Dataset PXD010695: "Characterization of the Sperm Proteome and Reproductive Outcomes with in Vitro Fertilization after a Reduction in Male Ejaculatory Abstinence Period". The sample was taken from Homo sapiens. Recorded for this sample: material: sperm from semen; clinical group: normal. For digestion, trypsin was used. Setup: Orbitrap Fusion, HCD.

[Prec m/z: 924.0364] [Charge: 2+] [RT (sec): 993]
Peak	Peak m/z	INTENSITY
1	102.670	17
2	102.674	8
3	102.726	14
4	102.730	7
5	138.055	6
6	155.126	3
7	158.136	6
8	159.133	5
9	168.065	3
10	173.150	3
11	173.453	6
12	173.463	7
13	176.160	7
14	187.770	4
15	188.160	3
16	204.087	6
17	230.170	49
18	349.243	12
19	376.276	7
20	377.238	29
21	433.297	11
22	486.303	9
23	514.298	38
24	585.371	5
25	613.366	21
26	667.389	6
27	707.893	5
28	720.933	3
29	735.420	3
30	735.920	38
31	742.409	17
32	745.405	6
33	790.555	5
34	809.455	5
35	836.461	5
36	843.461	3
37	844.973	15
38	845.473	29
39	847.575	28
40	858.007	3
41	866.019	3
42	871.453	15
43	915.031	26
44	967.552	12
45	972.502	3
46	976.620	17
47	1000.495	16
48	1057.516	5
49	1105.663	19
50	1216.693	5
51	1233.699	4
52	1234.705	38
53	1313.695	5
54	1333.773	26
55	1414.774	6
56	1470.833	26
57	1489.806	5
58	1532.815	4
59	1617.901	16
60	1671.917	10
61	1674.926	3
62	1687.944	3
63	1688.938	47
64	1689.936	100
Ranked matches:
* [+229.1629]-FHVEEEGK[+229.1629]GK[+229.1629] 0.99
PTMs: a TMT 6/10/11-plex tag on the N-terminus, a TMT 6/10/11-plex tag on K8 and a TMT 6/10/11-plex tag on K10; Calculated monoisotopic mass: 1846.0557 Da; Explained intensity: 56%; Bond coverage: 9 of 9; From protein: Phosphoglycerate kinase 1 (PGK1, P00558); Residues: 124-133; Species: Homo sapiens; Observed mass: 1846.058 Da; Order not shown by the fragments: none
Assignments:
| m/z | ion |
|---|---|
| 230.170 | cleaved tag |
| 349.243 | a1 |
| 376.276 | y1 |
| 377.238 | b1 |
| 433.297 | y2 |
| 486.303 | a2 |
| 514.298 | b2 |
| 585.371 | a3 |
| 613.366 | b3 |
| 667.389 | y8 2+ |
| 707.893 | b8 2+ |
| 735.920 | y9 2+ |
| 742.409 | b4 |
| 790.555 | y3 |
| 843.461 | a5 |
| 847.575 | y4 |
| 871.453 | b5 |
| 915.031 | prec-H2O 2+ |
| 972.502 | a6 |
| 976.620 | y5 |
| 1000.495 | b6 |
| 1057.516 | b7 |
| 1105.663 | y6 |
| 1216.693 | y7-H2O |
| 1234.705 | y7 |
| 1333.773 | y8 |
| 1414.774 | b8 |
| 1470.833 | y9 |